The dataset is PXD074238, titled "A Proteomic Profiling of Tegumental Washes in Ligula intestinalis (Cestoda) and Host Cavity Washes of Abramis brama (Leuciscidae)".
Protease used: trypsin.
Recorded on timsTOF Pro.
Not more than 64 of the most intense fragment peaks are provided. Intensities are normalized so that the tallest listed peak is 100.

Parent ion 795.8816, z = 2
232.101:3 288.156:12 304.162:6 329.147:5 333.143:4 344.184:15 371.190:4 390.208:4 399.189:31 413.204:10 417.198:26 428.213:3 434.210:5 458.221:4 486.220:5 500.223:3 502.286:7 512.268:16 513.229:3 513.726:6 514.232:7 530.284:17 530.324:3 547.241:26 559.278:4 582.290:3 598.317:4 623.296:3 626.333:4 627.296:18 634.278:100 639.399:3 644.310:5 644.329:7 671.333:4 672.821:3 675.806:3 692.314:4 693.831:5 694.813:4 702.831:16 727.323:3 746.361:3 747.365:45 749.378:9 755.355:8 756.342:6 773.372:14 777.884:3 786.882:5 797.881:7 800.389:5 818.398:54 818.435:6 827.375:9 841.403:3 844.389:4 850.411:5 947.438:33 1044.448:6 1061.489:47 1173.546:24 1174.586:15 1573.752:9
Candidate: SVTELNEALSNEER - 99%
Error: -2.9 ppm
Cleavages seen: 10 of 13
Marked peaks:
232.101 3 unknown
288.156 12 b3+
304.162 6 y2+
329.147 5 unknown
333.143 4 unknown
344.184 15 internal-TEL
371.190 4 unknown
390.208 4 unknown
399.189 31 b4-H2O+
413.204 10 unknown
417.198 26 b4+
428.213 3 internal-LNEA
434.210 5 unknown
458.221 4 unknown
486.220 5 internal-ELNE
500.223 3 unknown
502.286 7 a5+
512.268 16 b5-H2O+
513.229 3 unknown
513.726 6 unknown
514.232 7 unknown
530.284 17 b5+
530.324 3 unknown
547.241 26 y4+
559.278 4 unknown
582.290 3 unknown
598.317 4 unknown
623.296 3 unknown
626.333 4 unknown
627.296 18 b6-NH3+
634.278 100 y5+
639.399 3 unknown
644.310 5 unknown
644.329 7 b6+
671.333 4 unknown
672.821 3 unknown
675.806 3 unknown
692.314 4 unknown
693.831 5 y12-H2O++
694.813 4 unknown
702.831 16 y12++
727.323 3 unknown
746.361 3 unknown
747.365 45 y6+
749.378 9 unknown
755.355 8 b7-H2O+
756.342 6 b7-NH3+
773.372 14 b7+
777.884 3 unknown
786.882 5 prec-H2O++
797.881 7 unknown
800.389 5 y7-H2O+
818.398 54 y7+
818.435 6 unknown
827.375 9 b8-NH3+
841.403 3 unknown
844.389 4 b8+
850.411 5 unknown
947.438 33 y8+
1044.448 6 y9-NH3+
1061.489 47 y9+
1173.546 24 unknown
1174.586 15 y10+
1573.752 9 unknown